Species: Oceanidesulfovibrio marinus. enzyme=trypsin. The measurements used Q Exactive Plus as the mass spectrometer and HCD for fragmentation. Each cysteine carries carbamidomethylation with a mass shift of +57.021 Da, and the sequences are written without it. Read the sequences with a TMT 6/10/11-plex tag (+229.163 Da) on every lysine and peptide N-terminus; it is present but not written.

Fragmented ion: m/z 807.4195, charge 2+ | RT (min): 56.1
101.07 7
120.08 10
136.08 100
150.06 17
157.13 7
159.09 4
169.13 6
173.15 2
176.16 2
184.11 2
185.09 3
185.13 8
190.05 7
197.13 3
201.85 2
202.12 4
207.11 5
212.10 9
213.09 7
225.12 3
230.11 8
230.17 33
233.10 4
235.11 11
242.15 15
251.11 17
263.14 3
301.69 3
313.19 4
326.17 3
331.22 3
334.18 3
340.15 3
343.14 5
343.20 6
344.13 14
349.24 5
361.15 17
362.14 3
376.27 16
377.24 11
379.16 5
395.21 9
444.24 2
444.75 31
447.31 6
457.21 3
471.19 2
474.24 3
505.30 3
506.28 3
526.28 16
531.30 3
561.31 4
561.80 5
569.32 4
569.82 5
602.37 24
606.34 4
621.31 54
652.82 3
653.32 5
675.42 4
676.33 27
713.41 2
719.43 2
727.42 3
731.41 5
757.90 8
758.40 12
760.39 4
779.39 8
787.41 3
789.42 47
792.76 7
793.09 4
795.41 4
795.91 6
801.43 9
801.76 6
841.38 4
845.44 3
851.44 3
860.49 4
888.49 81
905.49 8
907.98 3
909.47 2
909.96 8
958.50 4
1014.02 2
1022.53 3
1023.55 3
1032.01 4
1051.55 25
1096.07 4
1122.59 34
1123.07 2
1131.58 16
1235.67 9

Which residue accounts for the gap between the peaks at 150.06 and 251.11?
The two peaks differ by 101.05; this matches threonine (T), residue mass 101.05.

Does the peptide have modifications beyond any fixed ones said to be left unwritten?
Modifications to report: none.

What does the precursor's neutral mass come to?
Applying (m/z − 1.00728) × 2 yields 1612.824 Da.

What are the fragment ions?
immonium Q 101.07
immonium Y 136.08
y1 150.06
internal AL-CO 157.13
internal AL 185.13
internal QT-CO 202.12
internal YA-CO 207.11
internal QT-H2O 212.10
internal QT 230.11
tag ion 230.17
y2-H2O 233.10
internal YA 235.11
internal LQ 242.15
y2 251.11
internal VY 263.14
internal ALQ 313.19
b1 331.22
internal VYA 334.18
internal LQT 343.20
y3-H2O 361.15
y3-NH3 362.14
y3 379.16
y4-H2O 474.24
b3 561.31
b4 676.33
b5 789.42
a6 860.49
b6 888.49
b7 1051.55
b8 1122.59
b9 1235.67

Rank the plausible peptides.
- TTEDIVYALQTM (confidence 99%)

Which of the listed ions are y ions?
y1, y2 and y3.